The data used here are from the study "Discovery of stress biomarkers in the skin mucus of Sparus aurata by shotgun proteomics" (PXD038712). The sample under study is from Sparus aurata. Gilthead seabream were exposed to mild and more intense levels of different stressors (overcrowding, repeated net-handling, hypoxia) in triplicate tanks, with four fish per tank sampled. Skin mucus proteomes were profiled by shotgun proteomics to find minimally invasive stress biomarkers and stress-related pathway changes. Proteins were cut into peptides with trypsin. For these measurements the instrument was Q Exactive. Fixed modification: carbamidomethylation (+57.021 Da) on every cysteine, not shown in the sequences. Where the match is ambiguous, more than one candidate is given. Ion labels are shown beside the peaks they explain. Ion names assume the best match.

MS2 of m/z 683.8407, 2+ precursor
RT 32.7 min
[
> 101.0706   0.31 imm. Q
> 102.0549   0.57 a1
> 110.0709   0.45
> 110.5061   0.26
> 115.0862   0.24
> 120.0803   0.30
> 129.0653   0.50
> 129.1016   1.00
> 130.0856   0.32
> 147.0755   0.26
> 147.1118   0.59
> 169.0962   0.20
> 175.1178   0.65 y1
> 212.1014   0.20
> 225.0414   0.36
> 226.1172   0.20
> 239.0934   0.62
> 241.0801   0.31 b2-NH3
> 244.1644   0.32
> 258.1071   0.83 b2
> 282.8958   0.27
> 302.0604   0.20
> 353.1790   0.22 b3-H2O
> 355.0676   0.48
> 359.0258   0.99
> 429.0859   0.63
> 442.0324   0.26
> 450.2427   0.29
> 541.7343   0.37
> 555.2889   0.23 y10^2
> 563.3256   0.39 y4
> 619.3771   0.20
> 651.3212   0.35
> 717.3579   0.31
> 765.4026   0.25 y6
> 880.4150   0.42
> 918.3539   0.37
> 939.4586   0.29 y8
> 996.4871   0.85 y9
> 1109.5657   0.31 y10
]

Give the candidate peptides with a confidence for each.
- EQIGSSAMPYKR, 0.99

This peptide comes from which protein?
Adenylosuccinate lyase (ADSL, A0A671WJR6), residues 305 to 316.